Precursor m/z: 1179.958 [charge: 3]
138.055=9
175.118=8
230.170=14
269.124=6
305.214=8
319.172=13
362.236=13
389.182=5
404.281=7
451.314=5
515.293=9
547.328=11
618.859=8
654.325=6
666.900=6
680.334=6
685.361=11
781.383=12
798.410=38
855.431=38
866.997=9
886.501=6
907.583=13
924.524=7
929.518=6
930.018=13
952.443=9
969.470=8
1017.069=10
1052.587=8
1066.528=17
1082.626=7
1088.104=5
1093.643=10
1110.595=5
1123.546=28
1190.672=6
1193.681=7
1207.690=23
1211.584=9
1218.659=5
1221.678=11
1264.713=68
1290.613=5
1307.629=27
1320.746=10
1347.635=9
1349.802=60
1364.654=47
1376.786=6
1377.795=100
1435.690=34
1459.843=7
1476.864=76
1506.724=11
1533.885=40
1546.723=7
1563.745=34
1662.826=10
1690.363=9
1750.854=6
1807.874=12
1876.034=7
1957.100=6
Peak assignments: y1 (175.12) | y3 (319.17) | y5 (515.29) | y7 (685.36) | y8 (798.41) | y9 (855.43) | y10 (969.47) | y11 (1066.53) | y12 (1123.55) | y14 (1307.63) | y14²⁺ (654.33) | y15 (1364.65) | y16 (1435.69) | y17 (1506.72) | y18 (1563.75) | y19 (1662.83) | b1 (362.24) | b3 (907.58) | b5 (1093.64) | b5²⁺ (547.33) | b6 (1207.69) | b7 (1264.71) | b8 (1377.80) | b9 (1476.86) | b10 (1533.89) | b14 (1876.03) | y8-NH3 (781.38) | y10-NH3 (952.44) | y14-NH3 (1290.61) | y15-NH3 (1347.64) | y18-NH3 (1546.72) | b6-NH3 (1190.67) | b9-NH3 (1459.84) | b13-NH3²⁺ (886.50) | b14-H2O²⁺ (929.52) | b14-NH3²⁺ (930.02) | b15-H2O (1957.10) | a8 (1349.80) | int(GPN) (269.12) | intact tag (305.21)
Peptide matches:
- [TMTpro]-GP[Oxidation]K[TMTpro]GENGIVGPTGSVGAAGPSGPNGP[Oxidation]P[Oxidation]GPVGSR - medium, 75%

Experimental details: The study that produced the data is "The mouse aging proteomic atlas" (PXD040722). Species: Mus musculus. Recorded for this sample: strain: C57BL/6J; genotype: wild type; mixed in run: ages 6, 15, 24 and 30 months. Enzymatic digestion was performed using trypsin. Mass spectrometer: Orbitrap Fusion Lumos.